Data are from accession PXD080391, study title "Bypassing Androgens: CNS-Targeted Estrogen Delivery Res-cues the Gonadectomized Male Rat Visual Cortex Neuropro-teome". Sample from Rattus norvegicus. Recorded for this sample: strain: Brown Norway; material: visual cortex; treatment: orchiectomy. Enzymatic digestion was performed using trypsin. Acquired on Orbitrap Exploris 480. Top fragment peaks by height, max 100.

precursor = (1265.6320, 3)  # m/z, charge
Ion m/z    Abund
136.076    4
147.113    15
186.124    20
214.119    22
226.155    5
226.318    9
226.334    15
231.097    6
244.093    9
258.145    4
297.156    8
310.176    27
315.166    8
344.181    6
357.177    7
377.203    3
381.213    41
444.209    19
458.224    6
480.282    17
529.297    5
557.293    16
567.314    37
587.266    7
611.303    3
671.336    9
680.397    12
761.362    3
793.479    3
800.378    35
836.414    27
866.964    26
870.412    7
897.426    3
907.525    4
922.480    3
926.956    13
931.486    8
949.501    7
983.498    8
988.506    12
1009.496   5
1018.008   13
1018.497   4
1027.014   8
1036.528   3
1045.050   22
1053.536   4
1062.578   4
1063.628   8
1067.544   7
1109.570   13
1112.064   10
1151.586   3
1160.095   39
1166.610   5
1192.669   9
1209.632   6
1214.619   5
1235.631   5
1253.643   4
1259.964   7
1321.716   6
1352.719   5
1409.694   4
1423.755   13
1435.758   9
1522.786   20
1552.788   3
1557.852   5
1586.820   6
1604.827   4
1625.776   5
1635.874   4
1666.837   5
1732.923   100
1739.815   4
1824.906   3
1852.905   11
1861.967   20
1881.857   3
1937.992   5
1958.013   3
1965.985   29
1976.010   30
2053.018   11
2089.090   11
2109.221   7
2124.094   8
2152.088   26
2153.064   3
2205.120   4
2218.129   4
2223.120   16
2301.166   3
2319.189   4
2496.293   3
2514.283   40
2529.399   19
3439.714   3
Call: QDLPKDC(cam)FIVYQGHHGDVGAPIADVILPGAAYTEK
Match confidence: 90%
Alternatives: none
Chemical formula: C171H260N44O52S | Theoretical neutral mass: 3793.8774 Da | Mass error: -0.8 ppm | Backbone bonds with an ion: 9 of 34 | Protein match: NADH-ubiquinone oxidoreductase 75 kDa subunit, mitochondrial (Ndufs1, Q66HF1) | Residues: 558-592 | Measured neutral mass: 3793.874 Da | Stretches of unproven order: Q1-D2, P4-A20, P21-V25, P28-A30, A31-Y32, T33-E34
Annotation:
* 136.076 = Imm-Y
* 147.113 = y1
* 244.093 = b2
* 258.145 = y2-H2O
* 357.177 = b3
* 377.203 = y3
* 611.303 = y5
* 836.414 = y8
* 931.486 = y9-H2O
* 949.501 = y9
* 1062.578 = y10
* 1259.964 = parent-NH3+++
* 1557.852 = y15
* 1824.906 = b34++